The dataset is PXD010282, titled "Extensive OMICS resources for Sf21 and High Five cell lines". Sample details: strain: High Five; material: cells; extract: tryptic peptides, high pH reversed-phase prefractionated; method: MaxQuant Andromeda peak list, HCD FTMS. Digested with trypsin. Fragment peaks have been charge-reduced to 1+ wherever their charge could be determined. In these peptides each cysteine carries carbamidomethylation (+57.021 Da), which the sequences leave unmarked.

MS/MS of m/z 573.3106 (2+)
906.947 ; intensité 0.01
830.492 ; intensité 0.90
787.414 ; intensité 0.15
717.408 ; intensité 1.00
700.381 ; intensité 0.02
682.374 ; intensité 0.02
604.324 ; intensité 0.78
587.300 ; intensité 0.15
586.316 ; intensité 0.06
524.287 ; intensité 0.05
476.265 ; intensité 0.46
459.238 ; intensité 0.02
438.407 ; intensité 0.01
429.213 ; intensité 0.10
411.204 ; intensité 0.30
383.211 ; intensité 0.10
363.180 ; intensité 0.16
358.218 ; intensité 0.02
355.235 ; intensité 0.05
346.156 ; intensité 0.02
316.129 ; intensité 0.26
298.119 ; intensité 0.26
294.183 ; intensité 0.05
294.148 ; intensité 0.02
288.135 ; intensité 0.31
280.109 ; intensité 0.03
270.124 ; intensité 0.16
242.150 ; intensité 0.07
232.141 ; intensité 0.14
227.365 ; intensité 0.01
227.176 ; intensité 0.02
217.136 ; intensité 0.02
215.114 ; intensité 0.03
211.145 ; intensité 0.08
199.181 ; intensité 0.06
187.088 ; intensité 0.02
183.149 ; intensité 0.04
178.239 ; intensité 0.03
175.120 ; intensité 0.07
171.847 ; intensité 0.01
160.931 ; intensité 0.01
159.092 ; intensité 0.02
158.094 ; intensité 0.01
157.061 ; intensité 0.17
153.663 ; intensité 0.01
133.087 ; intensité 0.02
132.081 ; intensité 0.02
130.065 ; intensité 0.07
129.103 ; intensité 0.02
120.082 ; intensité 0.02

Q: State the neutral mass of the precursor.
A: By the relation M = (m/z − 1.00728) × 2, M is 1144.607 Da.

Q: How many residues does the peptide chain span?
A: 9 residues.

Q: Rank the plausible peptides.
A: EWLLQLMGR
P(correct): 99%
Next best: nothing close

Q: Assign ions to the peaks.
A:
- 158.09: y1-NH3+
- 159.09: imm W
- 175.12: y1+
- 199.18: internal-LL-CO
- 215.11: y2-NH3+
- 227.18: internal-LL
- 232.14: y2+
- 242.15: internal-LQ
- 288.14: a2+
- 298.12: b2-H2O+
- 316.13: b2+
- 346.16: y3-NH3+
- 355.24: internal-LLQ
- 363.18: y3+
- 411.20: b3-H2O+
- 429.21: b3+
- 459.24: y4-NH3+
- 476.27: y4+
- 524.29: b4-H2O+
- 587.30: y5-NH3+
- 604.32: y5+
- 700.38: y6-NH3+
- 717.41: y6+
- 830.49: y7+

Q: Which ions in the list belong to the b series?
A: b2 and b3.

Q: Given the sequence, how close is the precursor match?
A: By calculation the m/z is 573.3104, which means an error of +0.3 ppm.

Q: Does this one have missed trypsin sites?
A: No.

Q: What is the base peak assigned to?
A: m/z 717.408 is assigned as y6+, that is, the last 6 residues (LQLMGR), charge 1+.